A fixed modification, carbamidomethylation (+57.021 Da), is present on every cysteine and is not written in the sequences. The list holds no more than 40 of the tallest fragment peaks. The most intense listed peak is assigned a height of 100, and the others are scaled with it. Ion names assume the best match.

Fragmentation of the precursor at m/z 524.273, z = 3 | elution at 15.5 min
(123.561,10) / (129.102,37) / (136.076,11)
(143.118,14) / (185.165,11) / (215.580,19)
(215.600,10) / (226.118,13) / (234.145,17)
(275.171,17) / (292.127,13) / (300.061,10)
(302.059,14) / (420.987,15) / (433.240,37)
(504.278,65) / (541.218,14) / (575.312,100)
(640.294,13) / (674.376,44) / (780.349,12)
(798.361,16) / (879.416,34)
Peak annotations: 275.171 -> y3+, 433.240 -> y5+, 504.278 -> y6+, 575.312 -> y7+, 674.376 -> y8+, 798.361 -> b7+, 129.102 -> y1-H2O+, 780.349 -> b7-H2O+, 879.416 -> b8-H2O+, 226.118 -> int. PQ, 640.294 -> int. PQEGEV
Top hit: EKPQEGEVVAAGTGAK
Assignment confidence: 0.90
Formula: C66H111N19O25; Precursor neutral mass: 1569.797 Da

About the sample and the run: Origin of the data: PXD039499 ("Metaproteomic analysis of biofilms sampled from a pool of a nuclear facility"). Recorded for this sample: organism: biofilm bacterial community (Sphingomonas, Caulobacter, Acidovorax); material: biofilm scraped from pool wall; setting: storage pool for radioactive materials in a nuclear facility. Proteins were subjected to digestion with trypsin. The mass spectrometer was Q Exactive HF.